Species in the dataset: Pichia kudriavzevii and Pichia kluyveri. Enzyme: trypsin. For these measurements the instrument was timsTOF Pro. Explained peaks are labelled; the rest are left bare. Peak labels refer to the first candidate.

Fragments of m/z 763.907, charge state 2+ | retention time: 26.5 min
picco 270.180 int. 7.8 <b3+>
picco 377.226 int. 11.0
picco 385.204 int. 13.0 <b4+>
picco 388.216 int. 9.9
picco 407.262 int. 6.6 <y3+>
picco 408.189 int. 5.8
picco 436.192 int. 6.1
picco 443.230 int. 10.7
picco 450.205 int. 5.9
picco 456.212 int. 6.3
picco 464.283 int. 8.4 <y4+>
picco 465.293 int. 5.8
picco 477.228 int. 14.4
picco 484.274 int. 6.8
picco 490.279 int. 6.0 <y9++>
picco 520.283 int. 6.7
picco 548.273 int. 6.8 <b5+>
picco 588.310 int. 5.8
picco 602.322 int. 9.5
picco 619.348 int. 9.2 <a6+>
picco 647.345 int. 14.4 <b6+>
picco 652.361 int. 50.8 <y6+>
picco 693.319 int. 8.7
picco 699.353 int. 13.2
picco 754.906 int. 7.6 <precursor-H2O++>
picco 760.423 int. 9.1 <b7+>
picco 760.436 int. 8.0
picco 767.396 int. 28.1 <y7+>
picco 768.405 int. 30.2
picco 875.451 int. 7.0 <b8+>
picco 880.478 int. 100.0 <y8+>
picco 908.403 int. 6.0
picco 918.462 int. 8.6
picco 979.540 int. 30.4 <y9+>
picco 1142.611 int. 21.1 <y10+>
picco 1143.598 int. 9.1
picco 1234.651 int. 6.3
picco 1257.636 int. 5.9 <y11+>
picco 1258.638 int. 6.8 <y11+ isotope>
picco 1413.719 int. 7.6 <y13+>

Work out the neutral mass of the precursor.
The calculation (m/z − 1.00728) × 2 returns 1525.799 Da.

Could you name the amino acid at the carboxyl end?
That is lysine (K).

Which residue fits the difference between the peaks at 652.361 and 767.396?
The interval measures 115.035 and matches aspartate (D), residue mass 115.027.

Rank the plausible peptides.
IGVDYVIDSTGIFK [0.99]

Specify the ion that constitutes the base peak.
mz=880.478; ion=y8+; description=the last 8 residues (IDSTGIFK), charge 1+

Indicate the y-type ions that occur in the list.
y3, y4, y6, y7, y8, y9, y10, y11 and y13.

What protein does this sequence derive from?
Glyceraldehyde-3-phosphate dehydrogenase (DAPK24_000430, A0AAV5QXE4, Pichia kluyveri), residues 89 to 102.